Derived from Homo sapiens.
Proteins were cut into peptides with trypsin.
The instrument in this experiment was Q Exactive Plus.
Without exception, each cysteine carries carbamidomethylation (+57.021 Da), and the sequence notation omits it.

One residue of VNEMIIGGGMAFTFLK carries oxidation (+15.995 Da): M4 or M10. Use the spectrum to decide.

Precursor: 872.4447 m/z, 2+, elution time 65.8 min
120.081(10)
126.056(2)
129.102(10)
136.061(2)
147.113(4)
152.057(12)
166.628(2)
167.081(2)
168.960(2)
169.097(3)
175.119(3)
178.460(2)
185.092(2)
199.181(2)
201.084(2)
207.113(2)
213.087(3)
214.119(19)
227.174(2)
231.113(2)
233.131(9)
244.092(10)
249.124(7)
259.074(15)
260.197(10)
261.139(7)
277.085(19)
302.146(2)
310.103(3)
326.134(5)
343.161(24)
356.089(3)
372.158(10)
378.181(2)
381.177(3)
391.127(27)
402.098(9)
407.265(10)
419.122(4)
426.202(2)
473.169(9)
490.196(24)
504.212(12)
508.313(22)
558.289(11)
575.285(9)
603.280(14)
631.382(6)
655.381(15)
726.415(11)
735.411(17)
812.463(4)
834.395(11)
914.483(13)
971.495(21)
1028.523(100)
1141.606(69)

The modification sits at M4, so the peptide is VNEM[Oxidation]IIGGGMAFTFLK. Judged by b4 at 490.196, y10 at 1028.523 and y11 at 1141.606, the fit is to M4 and not to M10.

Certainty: confident
Ion assignments:
  147.113 y1
  260.197 y2
  407.265 y3
  508.313 y4
  655.381 y5
  726.415 y6
  914.483 y8
  971.495 y9
  1028.523 y10
  1141.606 y11
  214.119 b2
  343.161 b3
  490.196 b4
  603.280 b5
  129.102 y1-H2O
  326.134 b3-NH3
  473.169 b4-NH3
  575.285 a5
  199.181 int. II-CO
  227.174 int. II
  231.113 int. FT-H2O
  244.092 int. NE
  249.124 int. FT
  259.074 int. EM[Oxidation]-H2O
  277.085 int. EM[Oxidation]
  391.127 int. NEM[Oxidation]
  504.212 int. NEM[Oxidation]I
  120.081 imm F